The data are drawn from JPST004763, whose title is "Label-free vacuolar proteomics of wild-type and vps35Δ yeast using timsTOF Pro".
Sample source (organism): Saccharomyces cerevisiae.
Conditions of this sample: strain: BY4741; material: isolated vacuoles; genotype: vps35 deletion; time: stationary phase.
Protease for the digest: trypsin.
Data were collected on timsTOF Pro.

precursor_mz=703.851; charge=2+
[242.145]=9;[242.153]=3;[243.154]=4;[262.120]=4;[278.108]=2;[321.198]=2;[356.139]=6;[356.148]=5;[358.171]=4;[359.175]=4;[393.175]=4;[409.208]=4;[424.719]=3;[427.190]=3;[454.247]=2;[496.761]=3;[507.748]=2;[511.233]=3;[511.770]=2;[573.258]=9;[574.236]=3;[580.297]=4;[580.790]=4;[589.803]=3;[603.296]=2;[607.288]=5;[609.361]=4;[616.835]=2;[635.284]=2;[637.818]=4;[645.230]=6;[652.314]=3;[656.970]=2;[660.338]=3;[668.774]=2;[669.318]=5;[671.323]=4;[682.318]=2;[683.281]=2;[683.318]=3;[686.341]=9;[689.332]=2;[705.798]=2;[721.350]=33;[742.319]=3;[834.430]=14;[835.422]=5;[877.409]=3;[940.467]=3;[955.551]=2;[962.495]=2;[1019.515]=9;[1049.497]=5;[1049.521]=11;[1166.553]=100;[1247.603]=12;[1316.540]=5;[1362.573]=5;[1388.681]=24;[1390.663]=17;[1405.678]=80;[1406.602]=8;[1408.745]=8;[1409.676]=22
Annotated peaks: y6 at 721.350; y7 at 834.430; y9 at 1049.521; b6 at 573.258; b7 at 686.341; b7-NH3 at 669.318; y10-NH3++ at 580.790; b4 at 358.171; y10-H2O++ at 580.297; y3 at 409.208; b5-H2O at 427.190; y12++ at 660.338; y8 at 962.495
Leading candidate: SAAQSQLPNTFDK - 99%
Mods: none
Formula: C60H95N17O22
Bonds covered: 6 of 12
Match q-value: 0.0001
Source protein: Suppressor of lethality of KEX2 GAS1 double null mutant protein 1 (SKG1, P36169)
Species: Saccharomyces cerevisiae
Neutral mass: 1405.687 Da